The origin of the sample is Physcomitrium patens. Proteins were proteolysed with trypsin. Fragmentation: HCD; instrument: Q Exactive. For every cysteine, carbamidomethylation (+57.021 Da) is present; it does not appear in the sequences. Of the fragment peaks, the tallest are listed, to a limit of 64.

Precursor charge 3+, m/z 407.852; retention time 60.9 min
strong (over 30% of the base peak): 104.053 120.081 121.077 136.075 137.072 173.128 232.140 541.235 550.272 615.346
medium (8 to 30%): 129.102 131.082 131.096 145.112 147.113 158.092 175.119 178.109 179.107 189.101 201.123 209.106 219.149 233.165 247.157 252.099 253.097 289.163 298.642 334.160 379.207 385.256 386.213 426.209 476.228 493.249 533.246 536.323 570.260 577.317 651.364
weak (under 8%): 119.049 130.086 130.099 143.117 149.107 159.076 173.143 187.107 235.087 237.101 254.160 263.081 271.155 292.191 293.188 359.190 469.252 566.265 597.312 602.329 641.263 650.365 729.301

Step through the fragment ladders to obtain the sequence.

For precursor m/z 407.852 and charge 3+: neutral mass 1220.534 Da.

Stepping through the y ions from the C-terminus, beginning from water plus a proton (19.018):
y1 175.119: +156.101 = R
y2 232.140: +57.021 = G
y3 379.207: +147.067 = F
y4 493.249: +114.042 = N
y5 550.272: +57.023 = G
From the end of the y ladder to the whole peptide (MH+): 671.27 = a gap, left open

b series, N-terminal end first, starting from the mass of a proton (1.007):
b2 254.160: +253.153 = possibly P + R (order not shown)
b4 426.209: +172.049 = possibly D + G (order not shown)
b5 541.235: +115.026 = D
b7 729.301: +188.066 = possibly G + M, or S + T (order not shown)

Between the cleavages of b 541.235 and y 550.272, by the precursor mass: 131.04 = M

What the steps support is {253.153}{172.049}DMGNFGR; they leave the rest open.

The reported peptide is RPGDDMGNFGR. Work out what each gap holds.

- RP: calculated 253.154, observed 253.153
- GD: calculated 172.048, observed 172.049
Peptide mass: 1220.536 Da (calculated).

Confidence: 99%
Peak assignments:
104.053: M immonium
120.081: F immonium
158.092: y1-NH3
175.119: y1
232.140: y2
254.160: b2
379.207: y3
426.209: b4
476.228: y4-NH3
493.249: y4
533.246: y5-NH3
541.235: b5
550.272: y5
729.301: b7